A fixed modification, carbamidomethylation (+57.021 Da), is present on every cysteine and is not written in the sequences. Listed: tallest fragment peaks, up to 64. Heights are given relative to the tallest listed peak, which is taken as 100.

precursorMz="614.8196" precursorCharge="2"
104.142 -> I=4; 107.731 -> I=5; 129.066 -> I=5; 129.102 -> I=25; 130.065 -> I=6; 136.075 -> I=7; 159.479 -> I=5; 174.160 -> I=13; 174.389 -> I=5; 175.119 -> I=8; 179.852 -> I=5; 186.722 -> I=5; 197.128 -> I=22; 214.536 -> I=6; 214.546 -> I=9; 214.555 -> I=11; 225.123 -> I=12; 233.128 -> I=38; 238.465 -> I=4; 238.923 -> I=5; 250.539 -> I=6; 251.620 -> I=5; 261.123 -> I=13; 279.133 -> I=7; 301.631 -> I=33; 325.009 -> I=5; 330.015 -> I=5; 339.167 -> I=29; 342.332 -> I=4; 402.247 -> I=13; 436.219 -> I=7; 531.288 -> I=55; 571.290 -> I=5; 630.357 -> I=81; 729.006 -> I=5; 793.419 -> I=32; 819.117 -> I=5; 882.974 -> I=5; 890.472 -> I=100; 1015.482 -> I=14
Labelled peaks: 175.119 -> y1 +R; 402.247 -> y3 +NI; 531.288 -> y4 +E; 630.357 -> y5 +V; 793.419 -> y6 +Y; 890.472 -> y7 +P; 225.123 -> b2 +[Gln->pyro-Glu]-QI; 339.167 -> b3 +N; 436.219 -> b4 +P; 197.128 -> a2; 233.128 -> PY-CO internal; 261.123 -> PY internal; 136.075 -> Y immonium
Best hit: [Gln->pyro-Glu]-QINPYVENIR
Match probability: 0.99
PTMs: cyclisation to pyroglutamate on the N-terminus | Molecular formula: C55H85N15O17 | Monoisotopic mass: 1227.6248 Da | Error: -0.1 ppm | Share of listed intensity explained: 67% | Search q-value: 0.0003 | Order not shown by the fragments: Q1-I2, N8-I9

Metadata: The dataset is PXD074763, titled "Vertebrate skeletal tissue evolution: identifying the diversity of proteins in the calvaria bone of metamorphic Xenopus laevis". Sample: Xenopus laevis. Sample conditions: material: calvaria bone (frontoparietal); time: stage NF60 (metamorphic tadpole). The peptides come from proteins digested with trypsin. The instrument was Q Exactive HF-X. Fragment peaks have been charge-reduced to 1+ wherever their charge could be determined.